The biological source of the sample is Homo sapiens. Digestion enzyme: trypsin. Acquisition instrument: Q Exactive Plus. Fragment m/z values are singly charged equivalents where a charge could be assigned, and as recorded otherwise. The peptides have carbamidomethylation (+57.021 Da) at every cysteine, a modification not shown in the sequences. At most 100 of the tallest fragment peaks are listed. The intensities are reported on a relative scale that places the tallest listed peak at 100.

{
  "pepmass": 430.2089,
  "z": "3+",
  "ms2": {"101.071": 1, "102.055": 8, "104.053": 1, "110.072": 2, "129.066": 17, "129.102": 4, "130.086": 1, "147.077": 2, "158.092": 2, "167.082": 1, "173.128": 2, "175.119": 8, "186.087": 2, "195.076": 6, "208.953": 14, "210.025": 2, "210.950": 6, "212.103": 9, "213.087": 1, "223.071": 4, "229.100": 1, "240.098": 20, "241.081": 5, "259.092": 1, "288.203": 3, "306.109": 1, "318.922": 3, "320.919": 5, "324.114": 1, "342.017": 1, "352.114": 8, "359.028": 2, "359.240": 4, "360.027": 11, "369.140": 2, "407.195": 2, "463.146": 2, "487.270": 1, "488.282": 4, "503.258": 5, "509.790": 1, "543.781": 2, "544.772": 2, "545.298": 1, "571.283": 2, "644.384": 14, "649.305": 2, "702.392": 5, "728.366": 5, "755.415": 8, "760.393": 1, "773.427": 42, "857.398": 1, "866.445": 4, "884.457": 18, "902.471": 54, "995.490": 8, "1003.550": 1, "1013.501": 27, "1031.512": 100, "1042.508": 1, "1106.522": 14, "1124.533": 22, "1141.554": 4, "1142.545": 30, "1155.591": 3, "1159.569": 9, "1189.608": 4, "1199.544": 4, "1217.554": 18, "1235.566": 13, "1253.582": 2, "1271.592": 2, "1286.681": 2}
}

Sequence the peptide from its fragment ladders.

Precursor m/z 430.2089 at 3+ works out to 1287.605 Da neutral mass.

From a start of water plus a proton (19.018), the y ions read from the C-terminal end:
y1 175.119: +156.101 = R
y2 288.203: +113.084 = L/I
y3 359.240: +71.037 = A
y4 488.282: +129.042 = E
y5 644.384: +156.102 = R
y6 773.427: +129.043 = E
y7 902.471: +129.044 = E
y8 1031.512: +129.041 = E
y9 1159.569: +128.057 = Q
Mass difference, last y ion to MH+: 129.04 = E

Peptide match EQEEEREAIR; calc. mass 1287.606 Da. The steps do not tell L from I, so the letters chosen there are not shown by the ladders.

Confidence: firm, 99%
Interpreted peaks: 101.071 is immonium Q, 102.055 is a1, 158.092 is y1-NH3, 175.119 is y1, 240.098 is b2-H2O, 241.081 is b2-NH3, 259.092 is internal EE, 288.203 is y2, 359.240 is y3, 369.140 is b3-H2O, 488.282 is y4, 571.283 is y9-H2O++, 644.384 is y5, 755.415 is y6-H2O, 773.427 is y6, 884.457 is y7-H2O, 902.471 is y7, 1013.501 is y8-H2O, 1031.512 is y8, 1141.554 is y9-H2O, 1142.545 is y9-NH3, 1159.569 is y9